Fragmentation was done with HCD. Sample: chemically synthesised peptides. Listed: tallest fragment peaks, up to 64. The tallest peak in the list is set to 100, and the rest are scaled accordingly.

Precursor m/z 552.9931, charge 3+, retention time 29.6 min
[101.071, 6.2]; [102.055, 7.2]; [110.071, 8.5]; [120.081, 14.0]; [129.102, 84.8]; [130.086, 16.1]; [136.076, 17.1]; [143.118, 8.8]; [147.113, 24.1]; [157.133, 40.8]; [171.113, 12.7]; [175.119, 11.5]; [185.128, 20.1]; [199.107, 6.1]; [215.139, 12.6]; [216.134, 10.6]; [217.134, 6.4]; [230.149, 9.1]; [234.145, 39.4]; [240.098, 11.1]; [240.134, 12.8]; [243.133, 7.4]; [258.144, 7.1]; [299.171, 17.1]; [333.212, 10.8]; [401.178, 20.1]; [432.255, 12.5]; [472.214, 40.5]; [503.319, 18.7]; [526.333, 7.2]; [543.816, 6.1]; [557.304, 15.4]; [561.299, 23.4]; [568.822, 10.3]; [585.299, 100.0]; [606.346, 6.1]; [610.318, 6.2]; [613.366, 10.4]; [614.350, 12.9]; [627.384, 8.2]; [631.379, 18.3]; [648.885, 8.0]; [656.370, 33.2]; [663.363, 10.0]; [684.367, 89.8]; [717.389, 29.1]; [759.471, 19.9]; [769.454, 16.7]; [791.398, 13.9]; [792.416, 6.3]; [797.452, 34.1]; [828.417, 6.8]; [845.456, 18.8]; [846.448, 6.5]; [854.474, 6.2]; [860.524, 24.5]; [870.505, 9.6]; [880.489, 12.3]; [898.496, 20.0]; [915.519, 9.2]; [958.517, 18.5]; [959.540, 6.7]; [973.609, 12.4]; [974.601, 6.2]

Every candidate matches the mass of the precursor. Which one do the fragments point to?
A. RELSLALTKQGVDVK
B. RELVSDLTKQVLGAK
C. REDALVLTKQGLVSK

Choice C (REDALVLTKQGLVSK). How many b and y ions does each candidate match? 2 for A, 1 for B and 15 for C.

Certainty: high, 99%
Matched peaks: [(101.071, "Q immonium"), (102.055, "E immonium"), (129.102, "y1-H2O"), (130.086, "y1-NH3"), (143.118, "int GL-CO"), (147.113, "y1"), (157.133, "int AL-CO"), (171.113, "int GL"), (185.128, "int AL"), (215.139, "y4-NH3++"), (216.134, "y2-H2O"), (230.149, "int TK"), (234.145, "y2"), (299.171, "int QGL"), (333.212, "y3"), (401.178, "b3"), (472.214, "b4"), (503.319, "y5"), (557.304, "a5"), (568.822, "b10-H2O++"), (585.299, "b5"), (606.346, "b11++"), (613.366, "y6-H2O"), (614.350, "y6-NH3"), (631.379, "y6"), (656.370, "a6"), (684.367, "b6"), (759.471, "y7"), (769.454, "a7"), (797.452, "b7"), (860.524, "y8"), (870.505, "a8"), (880.489, "b8-H2O"), (898.496, "b8"), (973.609, "y9")]